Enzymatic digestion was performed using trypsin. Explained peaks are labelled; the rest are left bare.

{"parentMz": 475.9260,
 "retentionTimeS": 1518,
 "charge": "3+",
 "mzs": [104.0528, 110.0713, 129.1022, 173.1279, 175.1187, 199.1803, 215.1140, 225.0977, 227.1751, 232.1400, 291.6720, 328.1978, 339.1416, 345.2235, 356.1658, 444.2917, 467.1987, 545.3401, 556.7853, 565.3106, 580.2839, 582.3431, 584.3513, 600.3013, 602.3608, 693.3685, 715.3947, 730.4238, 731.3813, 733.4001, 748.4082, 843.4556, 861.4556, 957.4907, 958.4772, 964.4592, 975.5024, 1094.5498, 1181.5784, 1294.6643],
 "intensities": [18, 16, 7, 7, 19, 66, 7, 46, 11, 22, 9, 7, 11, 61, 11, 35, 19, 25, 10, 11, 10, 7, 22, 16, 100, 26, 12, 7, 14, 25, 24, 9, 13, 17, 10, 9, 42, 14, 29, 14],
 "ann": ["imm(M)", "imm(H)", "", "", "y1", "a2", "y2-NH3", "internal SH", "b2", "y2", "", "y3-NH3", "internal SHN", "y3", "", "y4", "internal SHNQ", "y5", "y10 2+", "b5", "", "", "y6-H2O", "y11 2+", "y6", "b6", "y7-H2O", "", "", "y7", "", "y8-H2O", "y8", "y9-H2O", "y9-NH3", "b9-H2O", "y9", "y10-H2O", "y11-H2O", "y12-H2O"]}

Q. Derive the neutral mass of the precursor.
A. That works out to 1424.756 Da: (m/z − 1.00728) × 3.

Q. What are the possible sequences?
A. LISHNQMGTVIGR
Match confidence: almost certain, 99%
Not ruled out: -

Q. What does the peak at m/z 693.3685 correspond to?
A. The peak at m/z 693.3685 comes from b6, that is, the first 6 residues (LISHNQ), charge 1+.

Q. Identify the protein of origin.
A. K Homology domain-containing protein (SMACR_00067, A0A8S8ZHL5), residues 141 to 153.

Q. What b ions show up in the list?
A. b2, b5 and b6.

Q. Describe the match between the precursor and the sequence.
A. The error is +0.2 ppm, given a calculated m/z of 475.9259.